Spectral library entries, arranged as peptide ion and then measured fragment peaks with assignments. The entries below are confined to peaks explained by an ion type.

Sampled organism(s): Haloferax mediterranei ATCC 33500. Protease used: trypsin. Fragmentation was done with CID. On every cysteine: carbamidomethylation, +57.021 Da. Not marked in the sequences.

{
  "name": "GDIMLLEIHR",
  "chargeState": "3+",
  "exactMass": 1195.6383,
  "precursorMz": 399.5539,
  "mz": [86.0960, 102.0547, 110.0703, 145.0608, 173.0532, 175.1188, 217.1357, 243.1356, 245.1307, 312.1773, 334.1966, 358.2168, 390.7415, 425.2586, 456.2594, 512.8023, 554.3027, 667.3871],
  "intensity": [100, 6, 13, 12, 9, 8, 38, 6, 17, 7, 20, 3, 11, 6, 22, 12, 16, 21],
  "assignment": ["imm L/I", "imm E", "imm H", "a2", "b2", "y1", "internal IM-CO", "internal LE", "internal IM", "y2", "y5++", "internal IML", "y6++", "y3", "y7++", "y8++", "y4", "y5"]
}
Match confidence: 99%

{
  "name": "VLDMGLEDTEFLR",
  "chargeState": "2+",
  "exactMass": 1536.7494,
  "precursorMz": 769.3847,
  "mz": [72.0800, 86.0965, 185.1637, 213.1580, 247.0755, 328.1844, 390.6909, 511.7511, 516.2469, 540.2654, 564.3030, 605.7907, 663.3011, 758.3745, 760.3743, 780.3847, 909.4330, 1061.5172, 1079.5304, 1210.5741, 1325.5948],
  "intensity": [67, 72, 93, 41, 14, 100, 13, 22, 21, 22, 23, 12, 13, 15, 14, 32, 53, 14, 60, 14, 37],
  "assignment": ["imm V", "imm L/I", "a2", "b2", "internal DM", "b3", "y6++", "y8++", "b5", "y9++", "y4", "y10++", "y11++", "b7", "precursor-H2O++", "y6", "y7", "y9-H2O", "y9", "y10", "y11"]
}
Match confidence: 99%